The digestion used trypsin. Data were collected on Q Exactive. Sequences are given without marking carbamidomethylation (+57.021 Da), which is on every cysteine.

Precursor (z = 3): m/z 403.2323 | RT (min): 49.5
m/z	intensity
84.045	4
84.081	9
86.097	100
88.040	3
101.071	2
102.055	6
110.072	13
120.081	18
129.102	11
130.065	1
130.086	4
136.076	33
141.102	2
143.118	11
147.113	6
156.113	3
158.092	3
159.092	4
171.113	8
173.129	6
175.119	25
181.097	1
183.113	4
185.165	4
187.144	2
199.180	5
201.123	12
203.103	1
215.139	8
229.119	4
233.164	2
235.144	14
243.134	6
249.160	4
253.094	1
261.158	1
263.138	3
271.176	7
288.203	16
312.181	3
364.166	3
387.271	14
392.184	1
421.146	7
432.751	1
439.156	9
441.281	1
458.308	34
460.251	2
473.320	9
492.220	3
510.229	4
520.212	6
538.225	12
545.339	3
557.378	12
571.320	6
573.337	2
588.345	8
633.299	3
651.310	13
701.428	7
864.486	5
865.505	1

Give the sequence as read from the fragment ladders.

Precursor neutral mass is 1206.675 Da (m/z 403.2323, charge state 3+).

y ladder, read from the C-terminal end, beginning with water plus a proton (19.018):
y1 175.119: +156.101 = R
y2 288.203: +113.084 = L/I
y3 387.271: +99.068 = V
y4 458.308: +71.037 = A
y5 557.378: +99.070 = V
From the end of the y ladder to the whole peptide (MH+): 650.30 = residues left unassigned

b ladder, starting at 1.007 for a proton, read from the N-terminus:
b? 439.156: +438.149 = residues left unassigned
b? 538.225: +99.069 = V
b? 651.310: +113.085 = L/I

From these steps alone: <gap 438.149>VLVAVLR. Leu and Ile weigh the same, so both are written L.

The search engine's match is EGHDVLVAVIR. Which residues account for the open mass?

The gap of 438.149 is EGHD, calculated 438.150.
Total: 1206.672 Da calculated, 1206.675 Da from the precursor.

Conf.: secure
Peak labels: E-18 immonium (84.045), L/I immonium (86.097), D immonium (88.040), a(1) (102.055), H immonium (110.072), internal VA-28 (143.118), y(1)-17 (158.092), internal VA (171.113), y(1) (175.119), internal HD (253.094), y(2)-17 (271.176), y(2) (288.203), y(3) (387.271), b(4)-18 (421.146), b(4) (439.156), y(4)-17 (441.281), y(4) (458.308), a(5) (510.229), b(5)-18 (520.212), b(5) (538.225), y(5) (557.378), b(6)-18 (633.299), b(6) (651.310)